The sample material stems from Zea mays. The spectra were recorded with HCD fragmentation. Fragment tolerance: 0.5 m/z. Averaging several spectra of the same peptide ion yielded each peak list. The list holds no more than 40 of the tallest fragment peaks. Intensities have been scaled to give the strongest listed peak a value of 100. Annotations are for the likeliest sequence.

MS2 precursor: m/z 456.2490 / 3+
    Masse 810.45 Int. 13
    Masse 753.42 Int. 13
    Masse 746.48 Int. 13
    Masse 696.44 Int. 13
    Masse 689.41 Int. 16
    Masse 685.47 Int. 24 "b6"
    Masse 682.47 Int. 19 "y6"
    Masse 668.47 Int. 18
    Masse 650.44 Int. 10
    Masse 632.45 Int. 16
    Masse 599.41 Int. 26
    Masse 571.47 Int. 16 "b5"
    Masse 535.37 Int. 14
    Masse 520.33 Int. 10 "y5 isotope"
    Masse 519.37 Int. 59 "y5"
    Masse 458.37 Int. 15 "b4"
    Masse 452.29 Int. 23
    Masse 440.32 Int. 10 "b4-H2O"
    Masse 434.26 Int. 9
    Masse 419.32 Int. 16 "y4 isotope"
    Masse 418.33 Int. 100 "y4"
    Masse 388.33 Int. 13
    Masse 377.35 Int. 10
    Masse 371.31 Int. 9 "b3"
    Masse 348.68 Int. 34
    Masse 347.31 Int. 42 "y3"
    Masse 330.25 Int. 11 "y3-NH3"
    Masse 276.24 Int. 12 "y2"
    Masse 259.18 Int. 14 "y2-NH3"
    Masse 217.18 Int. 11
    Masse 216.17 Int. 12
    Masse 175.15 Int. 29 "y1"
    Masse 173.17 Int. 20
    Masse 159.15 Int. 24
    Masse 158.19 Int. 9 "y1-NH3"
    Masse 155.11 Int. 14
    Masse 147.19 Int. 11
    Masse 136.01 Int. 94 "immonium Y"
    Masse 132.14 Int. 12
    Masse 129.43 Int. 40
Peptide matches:
* KLESLNYTAATR - 0.99
Modifications: none
Elemental formula: C59H99N17O20
Calculated monoisotopic mass: 1365.7252 Da